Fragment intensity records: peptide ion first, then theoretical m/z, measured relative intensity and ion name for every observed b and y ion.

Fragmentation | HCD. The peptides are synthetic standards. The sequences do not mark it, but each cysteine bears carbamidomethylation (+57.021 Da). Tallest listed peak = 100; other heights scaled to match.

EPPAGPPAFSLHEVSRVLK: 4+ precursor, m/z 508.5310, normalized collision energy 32
• 147.113 ; intensité 8 <y1+>
• 227.103 ; intensité 4 <b2+>
• 260.197 ; intensité 3 <y2+>
• 359.265 ; intensité 1 <y3+>
• 389.900 ; intensité 3 <y10+++>
• 415.758 ; intensité 2 <y7++>
• 438.922 ; intensité 6 <y11+++>
• 452.214 ; intensité 7 <b5+>
• 484.288 ; intensité 26 <y8++>
• 494.952 ; intensité 9 <y13+++>
• 515.366 ; intensité 1 <y4+>
• 527.303 ; intensité 42 <y14+++>
• 540.830 ; intensité 5 <y9++>
• 549.267 ; intensité 4 <b6+>
• 584.346 ; intensité 21 <y10++>
• 657.880 ; intensité 34 <y11++>
• 693.399 ; intensité 20 <y12++>
• 701.467 ; intensité 14 <y6+>
• 741.925 ; intensité 100 <y13++>
• 790.451 ; intensité 24 <y14++>
• 818.962 ; intensité 38 <y15++>
• 830.509 ; intensité 19 <y7+>
• 854.481 ; intensité 25 <y16++>
• 967.568 ; intensité 16 <y8+>
• 1080.652 ; intensité 3 <y9+>
• 1167.684 ; intensité 5 <y10+>
• 1314.753 ; intensité 2 <y11+>
• 1482.843 ; intensité 4 <y13+>

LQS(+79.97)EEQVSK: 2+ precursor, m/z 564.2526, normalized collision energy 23
• 147.113 ; intensité 9 <y1+>
• 234.145 ; intensité 38 <y2+>
• 242.150 ; intensité 67 <b2+>
• 333.213 ; intensité 13 <y3+>
• 409.148 ; intensité 8 <b3+>
• 461.272 ; intensité 11 <y4+>
• 507.711 ; intensité 50 <y8++>
• 538.191 ; intensité 2 <b4+>
• 590.314 ; intensité 15 <y5+>
• 667.233 ; intensité 7 <b5+>
• 719.357 ; intensité 15 <y6+>
• 795.292 ; intensité 7 <b6+>
• 886.355 ; intensité 100 <y7+>
• 894.360 ; intensité 12 <b7+>
• 981.392 ; intensité 3 <b8+>
• 1014.414 ; intensité 2 <y8+>

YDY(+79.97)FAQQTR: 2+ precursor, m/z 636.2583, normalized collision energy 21
• 175.119 ; intensité 22 <y1+>
• 276.167 ; intensité 55 <y2+>
• 279.098 ; intensité 65 <b2+>
• 404.225 ; intensité 70 <y3+>
• 497.213 ; intensité 18 <y7++>
• 522.127 ; intensité 100 <b3+>
• 532.284 ; intensité 87 <y4+>
• 554.727 ; intensité 32 <y8++>
• 603.321 ; intensité 98 <y5+>
• 669.196 ; intensité 52 <b4+>
• 740.233 ; intensité 41 <b5+>
• 750.389 ; intensité 95 <y6+>
• 868.291 ; intensité 31 <b6+>
• 993.419 ; intensité 99 <y7+>
• 996.350 ; intensité 24 <b7+>
• 1097.398 ; intensité 12 <b8+>
• 1108.446 ; intensité 34 <y8+>

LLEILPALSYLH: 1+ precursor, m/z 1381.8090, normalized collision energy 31
• 156.077 ; intensité 26 <y1+>
• 227.175 ; intensité 24 <b2+>
• 269.161 ; intensité 18 <y2+>
• 356.218 ; intensité 76 <b3+>
• 432.224 ; intensité 10 <y3+>
• 469.302 ; intensité 61 <b4+>
• 519.256 ; intensité 32 <y4+>
• 582.386 ; intensité 18 <b5+>
• 632.340 ; intensité 18 <y5+>
• 750.476 ; intensité 17 <b7+>
• 800.430 ; intensité 100 <y7+>
• 863.560 ; intensité 6 <b8+>
• 913.514 ; intensité 11 <y8+>
• 950.592 ; intensité 6 <b9+>
• 1026.598 ; intensité 4 <y9+>
• 1113.655 ; intensité 6 <b10+>

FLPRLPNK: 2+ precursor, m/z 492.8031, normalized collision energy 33
• 147.113 ; intensité 8 <y1+>
• 261.156 ; intensité 9 <y2+>
• 358.208 ; intensité 5 <y3+>
• 362.729 ; intensité 33 <b6++>
• 419.269 ; intensité 6 <y7++>
• 471.293 ; intensité 1 <y4+>
• 514.314 ; intensité 3 <b4+>
• 627.394 ; intensité 5 <y5+>
• 724.446 ; intensité 100 <y6+>
• 837.531 ; intensité 3 <y7+>
• 838.493 ; intensité 7 <b7+>

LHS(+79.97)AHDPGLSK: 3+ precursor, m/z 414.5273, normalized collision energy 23
• 147.113 ; intensité 10 <y1+>
• 234.145 ; intensité 7 <y2+>
• 251.150 ; intensité 36 <b2+>
• 308.669 ; intensité 5 <y6++>
• 313.626 ; intensité 33 <b5++>
• 347.229 ; intensité 3 <y3+>
• 371.139 ; intensité 100 <b6++>
• 404.250 ; intensité 5 <y4+>
• 412.717 ; intensité 7 <y8++>
• 418.149 ; intensité 4 <b3+>
• 419.666 ; intensité 2 <b7++>
• 448.177 ; intensité 11 <b8++>
• 496.216 ; intensité 22 <y9++>
• 501.303 ; intensité 88 <y5+>
• 504.719 ; intensité 8 <b9++>
• 548.235 ; intensité 7 <b10++>
• 564.745 ; intensité 41 <y10++>
• 616.330 ; intensité 15 <y6+>
• 626.245 ; intensité 2 <b5+>
• 741.272 ; intensité 9 <b6+>

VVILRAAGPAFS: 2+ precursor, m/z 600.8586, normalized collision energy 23
• 106.050 ; intensité 3 <y1+>
• 199.144 ; intensité 83 <b2+>
• 253.118 ; intensité 83 <y2+>
• 312.228 ; intensité 27 <b3+>
• 390.758 ; intensité 3 <b8++>
• 421.208 ; intensité 44 <y4+>
• 425.312 ; intensité 5 <b4+>
• 439.285 ; intensité 14 <b9++>
• 474.803 ; intensité 83 <b10++>
• 478.230 ; intensité 80 <y5+>
• 501.790 ; intensité 34 <y10++>
• 548.337 ; intensité 92 <b11++>
• 549.267 ; intensité 9 <y6+>
• 551.324 ; intensité 3 <y11++>
• 581.413 ; intensité 15 <b5+>
• 620.304 ; intensité 8 <y7+>
• 652.450 ; intensité 13 <b6+>
• 723.488 ; intensité 87 <b7+>
• 776.405 ; intensité 20 <y8+>
• 780.509 ; intensité 42 <b8+>
• 889.489 ; intensité 26 <y9+>
• 948.599 ; intensité 100 <b10+>
• 1002.573 ; intensité 58 <y10+>
• 1095.667 ; intensité 4 <b11+>
• 1101.641 ; intensité 2 <y11+>

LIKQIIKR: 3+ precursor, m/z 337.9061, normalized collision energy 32
• 175.119 ; intensité 100 <y1+>
• 208.653 ; intensité 2 <y3++>
• 227.175 ; intensité 3 <b2+>
• 303.214 ; intensité 22 <y2+>
• 329.224 ; intensité 1 <y5++>
• 393.271 ; intensité 27 <y6++>
• 416.298 ; intensité 29 <y3+>
• 449.813 ; intensité 4 <y7++>
• 483.329 ; intensité 8 <b4+>
• 529.382 ; intensité 52 <y4+>
• 657.441 ; intensité 86 <y5+>
• 785.536 ; intensité 8 <y6+>

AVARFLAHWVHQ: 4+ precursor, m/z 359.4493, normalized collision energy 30
• 147.076 ; intensité 100 <y1+>
• 171.113 ; intensité 16 <b2+>
• 284.135 ; intensité 75 <y2+>
• 353.675 ; intensité 26 <y5++>
• 383.204 ; intensité 25 <y3+>
• 422.228 ; intensité 50 <y10+++>
• 433.753 ; intensité 7 <b8++>
• 455.251 ; intensité 21 <y11+++>
• 569.283 ; intensité 38 <y4+>
• 658.404 ; intensité 52 <b6+>
• 706.342 ; intensité 9 <y5+>

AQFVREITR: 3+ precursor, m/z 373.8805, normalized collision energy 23
• 200.103 ; intensité 10 <b2+>
• 337.701 ; intensité 2 <y5++>
• 387.235 ; intensité 6 <y6++>
• 460.769 ; intensité 100 <y7++>
• 524.799 ; intensité 17 <y8++>